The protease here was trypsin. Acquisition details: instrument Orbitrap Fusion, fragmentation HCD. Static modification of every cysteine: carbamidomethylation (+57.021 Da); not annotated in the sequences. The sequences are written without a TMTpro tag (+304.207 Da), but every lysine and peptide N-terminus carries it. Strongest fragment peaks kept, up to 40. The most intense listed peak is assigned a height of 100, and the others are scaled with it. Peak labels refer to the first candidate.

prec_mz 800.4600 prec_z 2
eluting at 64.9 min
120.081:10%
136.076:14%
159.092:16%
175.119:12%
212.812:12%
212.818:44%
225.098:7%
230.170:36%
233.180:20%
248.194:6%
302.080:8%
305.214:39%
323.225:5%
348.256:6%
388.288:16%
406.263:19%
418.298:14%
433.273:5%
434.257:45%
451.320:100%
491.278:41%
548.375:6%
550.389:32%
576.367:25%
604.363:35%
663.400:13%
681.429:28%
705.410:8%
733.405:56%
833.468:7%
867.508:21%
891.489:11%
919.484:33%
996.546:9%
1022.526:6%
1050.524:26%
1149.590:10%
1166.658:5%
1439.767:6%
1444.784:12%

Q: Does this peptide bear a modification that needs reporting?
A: No modification to report.

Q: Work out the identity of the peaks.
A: 451.32 (y1 +K); 550.39 (y2 +V); 681.43 (y3 +M); 867.51 (y4 +W); 996.55 (y5 +E); 1166.66 (y7 +GI); 434.26 (b1 +E); 491.28 (b2 +G); 604.36 (b3 +I); 733.41 (b4 +E); 919.48 (b5 +W); 1050.52 (b6 +M); 1149.59 (b7 +V); 406.26 (a1); 576.37 (a3); 705.41 (a4); 891.49 (a5); 1022.53 (a6); 159.09 (immonium W); 305.21 (whole tag)

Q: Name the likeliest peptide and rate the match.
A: EGIEWMVK, probability 0.99

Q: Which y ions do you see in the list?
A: y1, y2, y3, y4, y5 and y7.

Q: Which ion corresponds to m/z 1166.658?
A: m/z 1166.658 represents y7, namely the last 7 residues (GIEWMVK), charge 1+.

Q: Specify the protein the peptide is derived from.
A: ADP-ribosylation factor-related protein 1 (Arfrp1, Q63055), residues 178 to 185.